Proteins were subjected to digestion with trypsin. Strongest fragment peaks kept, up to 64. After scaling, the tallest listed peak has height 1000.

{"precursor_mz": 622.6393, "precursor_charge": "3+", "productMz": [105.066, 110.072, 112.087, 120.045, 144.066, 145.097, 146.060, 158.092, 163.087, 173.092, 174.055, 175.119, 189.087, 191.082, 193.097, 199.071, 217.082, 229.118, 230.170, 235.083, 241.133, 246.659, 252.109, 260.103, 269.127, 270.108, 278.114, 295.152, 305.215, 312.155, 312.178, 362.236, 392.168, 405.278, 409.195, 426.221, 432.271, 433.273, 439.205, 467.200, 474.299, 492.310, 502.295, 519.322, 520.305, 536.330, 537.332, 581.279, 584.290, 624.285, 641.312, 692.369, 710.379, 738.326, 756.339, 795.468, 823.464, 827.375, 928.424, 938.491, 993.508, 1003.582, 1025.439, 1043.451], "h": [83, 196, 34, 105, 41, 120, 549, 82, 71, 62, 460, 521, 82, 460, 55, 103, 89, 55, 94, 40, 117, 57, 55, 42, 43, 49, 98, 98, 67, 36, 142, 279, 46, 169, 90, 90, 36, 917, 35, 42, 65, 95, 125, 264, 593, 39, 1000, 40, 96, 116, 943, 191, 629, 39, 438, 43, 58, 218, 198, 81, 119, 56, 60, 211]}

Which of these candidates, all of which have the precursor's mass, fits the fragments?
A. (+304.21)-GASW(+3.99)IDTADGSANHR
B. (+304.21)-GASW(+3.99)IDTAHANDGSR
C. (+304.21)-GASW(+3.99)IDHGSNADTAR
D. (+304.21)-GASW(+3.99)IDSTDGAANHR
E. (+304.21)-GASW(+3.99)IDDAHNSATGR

A, that is, (+304.21)-GASW(+3.99)IDTADGSANHR.

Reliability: probable, 90%
Fragment ions: 110.072 is imm. H | 112.087 is imm. R-NH3 | 145.097 is internal-TA-CO | 158.092 is y1-NH3 | 173.092 is internal-TA | 175.119 is y1 | 189.087 is internal-DT-CO | 199.071 is internal-DT-H2O | 217.082 is internal-DT | 229.118 is internal-ID | 252.109 is internal-NH | 260.103 is internal-SW(+3.99)-H2O | 278.114 is internal-SW(+3.99) | 295.152 is y2-NH3 | 305.215 is cleaved tag | 312.155 is y6-H2O(2+) | 312.178 is y2 | 362.236 is b1 | 405.278 is a2 | 409.195 is y3-NH3 | 426.221 is y3 | 433.273 is b2 | 492.310 is a3 | 502.295 is b3-H2O | 520.305 is b3 | 584.290 is y5 | 624.285 is y6-NH3 | 641.312 is y6 | 692.369 is b4-H2O | 710.379 is b4 | 738.326 is y7-H2O | 756.339 is y7 | 795.468 is a5 | 823.464 is b5 | 827.375 is y8 | 928.424 is y9 | 938.491 is b6 | 1025.439 is y10-H2O | 1043.451 is y10